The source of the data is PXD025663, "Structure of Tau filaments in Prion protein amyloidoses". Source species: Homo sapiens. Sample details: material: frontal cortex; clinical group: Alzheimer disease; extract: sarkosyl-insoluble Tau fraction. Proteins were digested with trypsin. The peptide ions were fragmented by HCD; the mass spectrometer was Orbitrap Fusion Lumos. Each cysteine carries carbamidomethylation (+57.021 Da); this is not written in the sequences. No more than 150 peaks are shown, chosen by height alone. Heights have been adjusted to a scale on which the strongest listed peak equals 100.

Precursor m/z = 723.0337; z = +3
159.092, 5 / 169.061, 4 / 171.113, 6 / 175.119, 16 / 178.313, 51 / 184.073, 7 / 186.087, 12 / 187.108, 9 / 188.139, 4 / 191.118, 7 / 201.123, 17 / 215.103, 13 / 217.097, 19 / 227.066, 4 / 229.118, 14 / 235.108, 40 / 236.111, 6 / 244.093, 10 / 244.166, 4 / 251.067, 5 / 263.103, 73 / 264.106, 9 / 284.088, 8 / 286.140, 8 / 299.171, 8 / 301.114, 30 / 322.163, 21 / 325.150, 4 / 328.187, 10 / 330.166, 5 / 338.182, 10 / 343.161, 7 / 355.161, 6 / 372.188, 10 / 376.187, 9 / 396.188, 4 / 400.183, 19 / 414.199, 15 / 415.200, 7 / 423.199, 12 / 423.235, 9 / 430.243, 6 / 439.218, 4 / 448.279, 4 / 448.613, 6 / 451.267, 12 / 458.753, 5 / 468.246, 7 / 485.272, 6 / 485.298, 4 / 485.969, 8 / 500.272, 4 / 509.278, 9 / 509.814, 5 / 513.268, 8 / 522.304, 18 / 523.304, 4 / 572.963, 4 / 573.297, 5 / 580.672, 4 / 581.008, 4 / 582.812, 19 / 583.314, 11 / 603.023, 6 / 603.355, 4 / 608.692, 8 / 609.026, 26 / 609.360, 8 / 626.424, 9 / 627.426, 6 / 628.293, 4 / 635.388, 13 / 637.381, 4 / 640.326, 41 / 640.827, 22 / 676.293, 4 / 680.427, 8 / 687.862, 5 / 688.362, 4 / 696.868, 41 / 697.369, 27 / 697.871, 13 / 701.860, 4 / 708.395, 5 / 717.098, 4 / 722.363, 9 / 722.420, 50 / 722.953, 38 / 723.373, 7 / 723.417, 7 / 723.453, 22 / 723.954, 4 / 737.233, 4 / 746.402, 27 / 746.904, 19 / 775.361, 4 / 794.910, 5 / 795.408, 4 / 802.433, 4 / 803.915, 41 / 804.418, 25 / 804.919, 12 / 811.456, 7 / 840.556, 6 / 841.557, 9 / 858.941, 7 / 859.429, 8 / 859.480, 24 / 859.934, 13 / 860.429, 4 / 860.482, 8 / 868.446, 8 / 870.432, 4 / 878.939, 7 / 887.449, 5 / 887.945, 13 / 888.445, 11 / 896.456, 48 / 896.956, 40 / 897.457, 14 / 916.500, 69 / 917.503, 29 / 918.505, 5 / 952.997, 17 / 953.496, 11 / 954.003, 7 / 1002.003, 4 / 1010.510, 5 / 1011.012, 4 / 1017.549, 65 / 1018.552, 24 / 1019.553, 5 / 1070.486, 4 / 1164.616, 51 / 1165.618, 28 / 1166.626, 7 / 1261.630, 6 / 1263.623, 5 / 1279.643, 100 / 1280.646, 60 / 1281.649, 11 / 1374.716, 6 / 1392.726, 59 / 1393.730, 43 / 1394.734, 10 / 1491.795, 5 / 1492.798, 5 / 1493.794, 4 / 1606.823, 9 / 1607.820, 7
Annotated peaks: 171.113 int. LG, 175.119 y_1, 186.087 int. GQ, 187.108 int. DV-CO, 201.123 int. DL-CO, 215.103 int. DV, 229.118 int. DL, 235.108 a_2, 236.111 a_2 M+1, 244.093 int. QD, 263.103 b_2, 264.106 b_2 M+1, 286.140 int. DLG, 299.171 int. LGQ, 301.114 int. GQD, 328.187 int. DVI, 338.182 y_2, 343.161 int. QDV, 376.187 b_3, 400.183 int. GQDV, 414.199 int. DLGQ, 415.200 int. DLGQ M+1, 430.243 y_7++, 451.267 y_3, 458.753 y_8++, 500.272 y_9-H2O++, 509.278 y_9++, 522.304 y_4, 523.304 y_4 M+1, 582.812 y_10++, 583.314 y_10++ M+1, 635.388 y_5, 640.326 y_11++, 640.827 y_11++ M+1, 676.293 b_6, 687.862 y_12-H2O++, 688.362 y_12-H2O++ M+1, 696.868 y_12++, 697.369 y_12++ M+1, 697.871 y_12++ M+2, 746.402 y_13++, 746.904 y_13++ M+1, 775.361 b_7, 794.910 y_14-H2O++, 795.408 y_14-H2O++ M+1, 803.915 y_14++, 804.418 y_14++ M+1, 804.919 y_14++ M+2, 858.941 y_15-H2O++, 859.429 y_15-NH3++, 859.480 y_7, 859.934 y_15-NH3++ M+1, 860.429 y_15-NH3++ M+2, 860.482 y_7 M+1, 870.432 b_8-H2O, 887.449 y_16-H2O++, 887.945 y_16-NH3++, 888.445 y_16-NH3++ M+1, 896.456 y_16++, 896.956 y_16++ M+1, 897.457 y_16++ M+2, 916.500 y_8, 917.503 y_8 M+1, 918.505 y_8 M+2, 952.997 y_17++, 953.496 y_17++ M+1, 954.003 y_17++ M+2, 1002.003 y_18-NH3++, 1010.510 y_18++, 1011.012 y_18++ M+1, 1017.549 y_9, 1018.552 y_9 M+1, 1019.553 y_9 M+2, 1164.616 y_10, 1165.618 y_10 M+1, 1166.626 y_10 M+2, 1261.630 y_11-H2O, 1279.643 y_11, 1280.646 y_11 M+1, 1281.649 y_11 M+2, 1374.716 y_12-H2O, 1392.726 y_12, 1393.730 y_12 M+1, 1394.734 y_12 M+2, 1491.795 y_13, 1492.798 y_13 M+1, 1493.794 y_13 M+2, 1606.823 y_14, 1607.820 y_14 M+1
Proposed sequence: FDLGQDVIDFTGH[+15.9949]ALALYR
Assignment confidence: leaning